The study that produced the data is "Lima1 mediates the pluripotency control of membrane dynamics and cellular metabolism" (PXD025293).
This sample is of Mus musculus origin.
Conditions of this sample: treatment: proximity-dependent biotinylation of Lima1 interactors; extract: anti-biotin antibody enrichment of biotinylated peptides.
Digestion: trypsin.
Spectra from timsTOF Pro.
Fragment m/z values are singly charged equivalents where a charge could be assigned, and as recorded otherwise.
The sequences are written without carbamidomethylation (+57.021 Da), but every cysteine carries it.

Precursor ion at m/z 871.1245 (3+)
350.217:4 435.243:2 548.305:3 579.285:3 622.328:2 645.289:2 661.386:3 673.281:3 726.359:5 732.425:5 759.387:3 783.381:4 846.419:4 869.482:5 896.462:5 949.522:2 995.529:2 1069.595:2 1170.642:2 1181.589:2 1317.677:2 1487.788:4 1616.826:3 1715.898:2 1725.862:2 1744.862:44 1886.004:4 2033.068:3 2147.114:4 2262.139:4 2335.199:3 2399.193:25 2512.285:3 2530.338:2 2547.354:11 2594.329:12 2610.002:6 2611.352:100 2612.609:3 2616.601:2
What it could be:
  VIHDNFGIVEGLM(+15.99)TTVHAITATQK - confident
PTMs: oxidation on M13
Monoisotopic mass: 2610.3476 Da
Precursor mass error: +1.6 ppm
Matched intensity: 68%
Backbone bonds with an ion: 18 of 23
Order not fixed by the main ion series: T15-V16, T20-K24
Ions assigned:
b3 350.217
y8^2+ 435.243
y5 548.305
b5 579.285
y6 661.386
b6 726.359
y7 732.425
b7 783.381
y8 869.482
b8 896.462
b9 995.529
y10 1069.595
y11 1170.642
b11 1181.589
y12 1317.677
y14 1487.788
y15 1616.826
y16 1715.898
b16-17 1725.862
y18 1886.004
y19 2033.068
y20 2147.114
y21 2262.139
y22-64 2335.199
y22 2399.193
y23 2512.285
prec 2611.352